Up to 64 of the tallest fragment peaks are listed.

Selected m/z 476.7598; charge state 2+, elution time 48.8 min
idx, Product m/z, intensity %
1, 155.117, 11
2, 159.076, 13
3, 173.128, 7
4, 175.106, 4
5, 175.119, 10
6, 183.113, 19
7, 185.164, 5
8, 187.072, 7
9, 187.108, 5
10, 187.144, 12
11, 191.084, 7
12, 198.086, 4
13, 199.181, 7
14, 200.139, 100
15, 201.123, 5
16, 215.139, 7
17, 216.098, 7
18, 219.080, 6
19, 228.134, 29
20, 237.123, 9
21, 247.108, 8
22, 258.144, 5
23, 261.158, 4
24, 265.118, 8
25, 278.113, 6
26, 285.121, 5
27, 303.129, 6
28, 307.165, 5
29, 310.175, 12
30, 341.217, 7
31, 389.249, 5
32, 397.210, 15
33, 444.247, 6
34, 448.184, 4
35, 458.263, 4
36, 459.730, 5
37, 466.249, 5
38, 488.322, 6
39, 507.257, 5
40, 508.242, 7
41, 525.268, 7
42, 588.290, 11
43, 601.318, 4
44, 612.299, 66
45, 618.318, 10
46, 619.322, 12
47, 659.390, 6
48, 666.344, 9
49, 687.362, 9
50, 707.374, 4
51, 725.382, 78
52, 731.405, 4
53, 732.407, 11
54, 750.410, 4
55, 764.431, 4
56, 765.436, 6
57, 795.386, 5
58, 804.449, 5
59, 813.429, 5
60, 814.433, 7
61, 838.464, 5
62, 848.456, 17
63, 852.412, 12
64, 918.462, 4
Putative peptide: NLISQSYK (confidence 99%)
Formula: C42H69N11O14 | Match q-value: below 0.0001 | From protein: N-acetyl-gamma-glutamyl-phosphate reductase (argC, O67724) | Residues: 34-41 | Precursor neutral mass: 951.505 Da | Residues whose order the peaks leave open: Y7-K8
Matched peaks: internal IS-CO = 173.128, internal IS-H2O = 183.113, internal SQ-H2O = 198.086, a2 = 200.139, internal IS = 201.123, internal SQ = 216.098, b2 = 228.134, internal SQS-H2O = 285.121, internal SQS = 303.129, y2 = 310.175, b3 = 341.217, y3 = 397.210, y4-H2O = 507.257, y4-NH3 = 508.242, y4 = 525.268, y5 = 612.299, y6-H2O = 707.374, y6 = 725.382, y7 = 838.464

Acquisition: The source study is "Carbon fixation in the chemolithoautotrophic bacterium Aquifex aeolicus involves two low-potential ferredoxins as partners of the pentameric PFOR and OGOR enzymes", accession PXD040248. Origin (species): Aquifex aeolicus. Conditions of this sample: strain: VF5; material: cells; medium: SME mineral medium with thiosulfate under H2/CO2; time: late exponential phase; extract: total protein extract (5% SDS), S-Trap digestion. The peptides result from digestion with trypsin. Measured on Q Exactive (HCD).